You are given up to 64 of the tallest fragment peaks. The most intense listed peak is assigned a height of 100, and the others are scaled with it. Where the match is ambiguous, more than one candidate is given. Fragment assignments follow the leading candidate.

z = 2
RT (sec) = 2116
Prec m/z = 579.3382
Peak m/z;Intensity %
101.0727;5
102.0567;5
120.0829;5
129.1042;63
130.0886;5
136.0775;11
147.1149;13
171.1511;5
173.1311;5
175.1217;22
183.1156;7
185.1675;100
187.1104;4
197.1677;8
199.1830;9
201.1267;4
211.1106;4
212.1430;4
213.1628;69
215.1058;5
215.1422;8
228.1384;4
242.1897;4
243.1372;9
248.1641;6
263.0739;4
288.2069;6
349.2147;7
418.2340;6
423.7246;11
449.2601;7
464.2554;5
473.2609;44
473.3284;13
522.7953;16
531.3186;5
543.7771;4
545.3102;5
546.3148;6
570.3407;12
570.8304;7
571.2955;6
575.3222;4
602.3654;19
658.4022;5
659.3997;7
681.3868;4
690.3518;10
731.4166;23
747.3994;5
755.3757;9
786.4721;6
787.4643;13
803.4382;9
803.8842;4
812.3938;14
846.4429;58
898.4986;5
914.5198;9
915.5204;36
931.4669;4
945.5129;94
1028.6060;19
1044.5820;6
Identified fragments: 175.12 -> y1; 288.21 -> y2; 473.33 -> y4; 602.37 -> y5; 731.42 -> y6; 846.44 -> y7; 423.72 -> y7^2; 945.51 -> y8; 473.26 -> y8^2; 1044.58 -> y9; 522.80 -> y9^2; 213.16 -> b2; 464.26 -> y8-18^2; 185.17 -> a2; 570.83 -> precursor-17^2; 187.11 -> internal VD-28; 215.11 -> internal VD; 242.19 -> internal KL; 102.06 -> E immonium
Best hit: LVVDEEGKLR (secure, 99%)
Elemental formula: C50H88N14O17
Calculated monoisotopic mass: 1156.6452 Da
Error: +14.4 ppm
Share of listed intensity explained: 56%
Bonds covered: 8 of 9
Precursor neutral mass: 1156.662 Da

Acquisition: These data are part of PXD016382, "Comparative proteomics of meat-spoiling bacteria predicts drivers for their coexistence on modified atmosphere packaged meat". Sample conditions: material: bacterial cells; medium: meat simulation medium; time: exponential growth phase. Digestion was done with trypsin. Recorded with HCD fragmentation (instrument: Q Exactive HF-X).